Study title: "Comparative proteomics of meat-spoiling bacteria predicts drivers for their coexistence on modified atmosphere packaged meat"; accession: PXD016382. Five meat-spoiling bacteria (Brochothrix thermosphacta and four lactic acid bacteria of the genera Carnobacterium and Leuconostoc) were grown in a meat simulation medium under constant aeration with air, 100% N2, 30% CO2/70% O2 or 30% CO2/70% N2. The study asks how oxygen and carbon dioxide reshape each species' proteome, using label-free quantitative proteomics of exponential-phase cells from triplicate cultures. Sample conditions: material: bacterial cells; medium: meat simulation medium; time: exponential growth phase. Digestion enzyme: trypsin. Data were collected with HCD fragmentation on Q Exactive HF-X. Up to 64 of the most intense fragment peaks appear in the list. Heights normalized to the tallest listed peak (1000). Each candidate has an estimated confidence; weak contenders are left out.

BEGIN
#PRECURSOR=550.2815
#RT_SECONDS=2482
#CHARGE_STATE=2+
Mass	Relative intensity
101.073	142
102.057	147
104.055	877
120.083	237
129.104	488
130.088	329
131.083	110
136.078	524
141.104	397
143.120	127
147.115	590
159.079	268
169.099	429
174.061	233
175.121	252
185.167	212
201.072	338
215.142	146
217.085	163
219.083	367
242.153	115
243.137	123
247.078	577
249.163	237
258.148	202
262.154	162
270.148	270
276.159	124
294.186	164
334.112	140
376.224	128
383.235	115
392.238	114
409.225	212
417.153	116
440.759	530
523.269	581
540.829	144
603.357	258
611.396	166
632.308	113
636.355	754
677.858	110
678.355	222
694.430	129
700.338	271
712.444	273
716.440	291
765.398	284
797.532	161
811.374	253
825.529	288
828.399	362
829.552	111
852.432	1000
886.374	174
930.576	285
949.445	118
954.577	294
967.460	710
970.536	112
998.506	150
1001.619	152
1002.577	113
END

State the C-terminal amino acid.
It is lysine (K).

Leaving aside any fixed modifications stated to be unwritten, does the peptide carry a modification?
None to report.

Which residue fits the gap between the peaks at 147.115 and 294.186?
Observed difference: 147.071. Matching residue: phenylalanine (F). Residue mass: 147.068.

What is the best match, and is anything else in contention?
#1 TGLQENYFK (99%)

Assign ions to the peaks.
147.12,y1
136.08,imm Y
129.10,y1-H2O
828.40,y6
130.09,y1-NH3
700.34,y5
159.08,b2
811.37,y6-NH3
120.08,imm F
294.19,y2
998.51,y8
102.06,imm E
101.07,imm Q
131.08,a2

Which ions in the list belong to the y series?
y1, y2, y5, y6 and y8.

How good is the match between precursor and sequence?
The mass error is +12.6 ppm, as the calculated m/z is 550.2746.

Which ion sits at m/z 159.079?
The ion b2 accounts for m/z 159.079: the first 2 residues (TG), charge 1+.